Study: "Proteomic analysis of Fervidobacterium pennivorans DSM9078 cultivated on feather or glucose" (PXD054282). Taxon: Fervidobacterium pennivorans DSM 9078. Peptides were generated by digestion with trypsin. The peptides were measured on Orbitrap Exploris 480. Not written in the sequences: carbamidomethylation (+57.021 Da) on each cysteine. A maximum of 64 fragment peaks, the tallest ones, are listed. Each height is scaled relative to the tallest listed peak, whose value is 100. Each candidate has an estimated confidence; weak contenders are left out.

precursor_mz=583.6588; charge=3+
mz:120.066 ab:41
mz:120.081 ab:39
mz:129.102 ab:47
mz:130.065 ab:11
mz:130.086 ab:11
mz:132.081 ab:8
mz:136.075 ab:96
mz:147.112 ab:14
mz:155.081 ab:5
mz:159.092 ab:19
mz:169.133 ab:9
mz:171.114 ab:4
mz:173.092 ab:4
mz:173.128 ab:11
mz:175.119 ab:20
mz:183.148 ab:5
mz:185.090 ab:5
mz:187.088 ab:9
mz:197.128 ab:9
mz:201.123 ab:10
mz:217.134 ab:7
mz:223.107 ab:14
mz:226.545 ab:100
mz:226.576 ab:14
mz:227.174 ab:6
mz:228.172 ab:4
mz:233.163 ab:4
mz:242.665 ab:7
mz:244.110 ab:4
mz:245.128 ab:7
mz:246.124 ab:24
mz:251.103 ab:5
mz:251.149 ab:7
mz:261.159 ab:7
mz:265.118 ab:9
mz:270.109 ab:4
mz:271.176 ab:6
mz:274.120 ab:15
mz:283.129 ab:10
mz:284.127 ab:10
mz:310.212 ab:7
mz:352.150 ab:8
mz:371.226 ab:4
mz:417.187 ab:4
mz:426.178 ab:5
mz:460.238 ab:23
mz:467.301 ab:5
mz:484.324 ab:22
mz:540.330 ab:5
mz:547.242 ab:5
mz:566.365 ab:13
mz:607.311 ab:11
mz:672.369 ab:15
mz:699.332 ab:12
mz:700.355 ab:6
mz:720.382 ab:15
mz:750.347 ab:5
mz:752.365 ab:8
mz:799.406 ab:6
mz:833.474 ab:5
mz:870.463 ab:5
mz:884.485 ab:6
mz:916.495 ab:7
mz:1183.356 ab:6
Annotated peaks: {"147.112": "y1", "460.238": "y4", "607.311": "y5", "833.474": "y7", "672.369": "b6", "916.495": "b8", "129.102": "y1-18", "130.086": "y1-17", "173.092": "y3-18^2", "120.081": "immonium F"}
Interpretation: KIFPGEPFILFPSEK (prob. 0.90)
Modified residues: none | Monoisotopic mass: 1747.9549 Da | Precursor mass error: -0.2 ppm | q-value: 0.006 | Taxon: Fervidobacterium pennivorans | Neutral mass: 1747.955 Da | Order not fixed by the main ion series: K1-E6, P7-F8, P12-E14